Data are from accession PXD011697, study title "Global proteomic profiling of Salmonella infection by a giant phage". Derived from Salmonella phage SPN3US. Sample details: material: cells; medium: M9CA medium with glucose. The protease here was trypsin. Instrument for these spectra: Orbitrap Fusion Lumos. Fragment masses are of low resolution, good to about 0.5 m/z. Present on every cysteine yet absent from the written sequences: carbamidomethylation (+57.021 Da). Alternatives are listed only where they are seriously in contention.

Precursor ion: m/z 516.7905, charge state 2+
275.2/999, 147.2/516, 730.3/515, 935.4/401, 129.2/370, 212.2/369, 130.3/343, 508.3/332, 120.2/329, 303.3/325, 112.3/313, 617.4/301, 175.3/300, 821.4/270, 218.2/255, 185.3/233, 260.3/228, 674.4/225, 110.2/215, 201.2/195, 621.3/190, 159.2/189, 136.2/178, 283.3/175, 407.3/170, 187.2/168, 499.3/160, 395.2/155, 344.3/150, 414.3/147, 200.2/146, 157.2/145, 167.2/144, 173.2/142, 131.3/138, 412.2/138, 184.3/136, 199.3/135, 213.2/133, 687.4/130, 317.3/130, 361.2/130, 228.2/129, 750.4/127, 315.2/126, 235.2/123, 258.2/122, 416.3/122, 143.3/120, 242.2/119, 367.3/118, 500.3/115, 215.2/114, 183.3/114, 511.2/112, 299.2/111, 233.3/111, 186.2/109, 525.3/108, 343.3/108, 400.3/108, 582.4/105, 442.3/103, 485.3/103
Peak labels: 147.2 (y1 +K) | 260.3 (y2 +I) | 407.3 (y3 +F) | 508.3 (y4 +T) | 621.3 (y5 +L) | 750.4 (y6 +E) | 821.4 (y7 +A) | 935.4 (y8 +N) | 212.2 (b2 +PN) | 283.3 (b3 +A) | 412.2 (b4 +E) | 525.3 (b5 +L) | 129.2 (y1-H2O) | 242.2 (y2-H2O) | 395.2 (b4-NH3) | 184.3 (a2) | 120.2 (Imm-F)
Best candidate: PNAELTFIK
Match probability: 0.99
PTMs: none
Calculated monoisotopic mass: 1031.5651 Da
Mass error: +1.3 ppm
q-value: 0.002
Peptide ends: one end was not made by the enzyme